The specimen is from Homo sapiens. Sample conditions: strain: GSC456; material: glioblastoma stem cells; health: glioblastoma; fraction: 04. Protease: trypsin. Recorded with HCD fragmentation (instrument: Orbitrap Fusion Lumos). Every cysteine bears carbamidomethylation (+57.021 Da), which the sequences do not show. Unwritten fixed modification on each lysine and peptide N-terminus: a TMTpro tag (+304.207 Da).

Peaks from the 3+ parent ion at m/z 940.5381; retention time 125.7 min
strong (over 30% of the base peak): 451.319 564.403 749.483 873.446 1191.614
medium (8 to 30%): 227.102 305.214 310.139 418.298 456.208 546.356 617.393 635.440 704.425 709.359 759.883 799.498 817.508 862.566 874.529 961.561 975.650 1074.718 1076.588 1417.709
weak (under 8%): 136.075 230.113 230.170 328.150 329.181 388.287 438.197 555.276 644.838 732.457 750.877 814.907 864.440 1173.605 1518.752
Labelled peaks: y1 = 451.32, y2 = 564.40, y3 = 635.44, y4 = 749.48, y5 = 862.57, y6 = 975.65, y7 = 1074.72, b1 = 418.30, b3 = 546.36, b4 = 617.39, b5 = 704.43, b6 = 817.51, b7 = 874.53, b8 = 961.56, b9 = 1076.59, b10 = 1191.61, b12 = 1417.71, b13 = 1518.75, y4-NH3 = 732.46, b6-H2O = 799.50, b10-H2O = 1173.61, internal PE = 227.10, internal TQ = 230.11, internal PET-H2O = 310.14, internal PET = 328.15, internal TQV = 329.18, internal PETQ = 456.21, internal PETQV = 555.28, whole tag = 305.21
Top candidate: LGAASLGSDDPETQVVLINAIK
Reliability: confident
PTMs: only the fixed ones
Formula: C112[13C]14H213N27[15N]4O40
Monoisotopic mass: 2818.5937 Da
Explained intensity: 85%
Bonds covered: 18 of 21
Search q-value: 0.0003
Protein: Talin-2 (TLN2, Q9Y4G6)
Species: Homo sapiens
Measured neutral mass: 2818.592 Da
Order taken from the database: G2-A3, P11-E12, Q14-V15